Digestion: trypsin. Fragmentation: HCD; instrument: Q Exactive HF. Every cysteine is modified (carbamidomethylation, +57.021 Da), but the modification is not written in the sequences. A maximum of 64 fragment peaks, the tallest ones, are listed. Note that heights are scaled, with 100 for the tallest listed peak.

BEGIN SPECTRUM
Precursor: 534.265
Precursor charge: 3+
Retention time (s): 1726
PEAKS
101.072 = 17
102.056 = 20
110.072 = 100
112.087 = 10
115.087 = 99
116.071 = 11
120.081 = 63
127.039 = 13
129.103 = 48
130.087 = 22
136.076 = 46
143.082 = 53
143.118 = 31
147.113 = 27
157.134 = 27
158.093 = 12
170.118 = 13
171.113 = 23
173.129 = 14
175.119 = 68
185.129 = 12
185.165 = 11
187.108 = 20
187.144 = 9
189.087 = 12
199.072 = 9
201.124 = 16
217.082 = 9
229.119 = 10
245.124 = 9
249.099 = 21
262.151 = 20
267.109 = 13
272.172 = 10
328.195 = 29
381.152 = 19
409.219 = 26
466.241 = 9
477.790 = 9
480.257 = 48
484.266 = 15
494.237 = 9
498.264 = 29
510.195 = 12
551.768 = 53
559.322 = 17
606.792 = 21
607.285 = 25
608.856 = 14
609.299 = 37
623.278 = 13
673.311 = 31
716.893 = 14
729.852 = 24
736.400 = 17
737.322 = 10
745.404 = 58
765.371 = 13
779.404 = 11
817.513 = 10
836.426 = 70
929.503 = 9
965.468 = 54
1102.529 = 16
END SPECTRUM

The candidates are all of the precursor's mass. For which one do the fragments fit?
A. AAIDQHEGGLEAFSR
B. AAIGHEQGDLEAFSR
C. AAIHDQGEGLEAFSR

Candidate A. Series b and y, matched ions: 14 for A, 9 for B and 11 for C.

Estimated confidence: 99%
Annotation: [(175.119, "y(1)"), (262.151, "y(2)"), (409.219, "y(3)"), (480.257, "y(4)"), (609.299, "y(5)"), (779.404, "y(7)"), (836.426, "y(8)"), (965.468, "y(9)"), (1102.529, "y(10)"), (551.768, "y(10)++"), (673.311, "y(12)++"), (729.852, "y(13)++"), (765.371, "y(14)++"), (143.082, "b(2)"), (158.093, "y(1)-NH3"), (245.124, "y(2)-NH3"), (606.792, "y(11)-H2O++"), (607.285, "y(11)-NH3++"), (115.087, "a(2)"), (143.118, "int(GL-CO)"), (157.134, "int(AI-CO)"), (171.113, "int(GL)"), (185.129, "int(AI)"), (201.124, "int(ID-CO)"), (229.119, "int(ID)"), (249.099, "int(HE-H2O)"), (267.109, "int(HE)"), (381.152, "int(DQH)"), (494.237, "int(IDQH)"), (510.195, "int(DQHE)"), (101.072, "immonium Q"), (102.056, "immonium E"), (110.072, "immonium H"), (112.087, "immonium R-NH3"), (120.081, "immonium F")]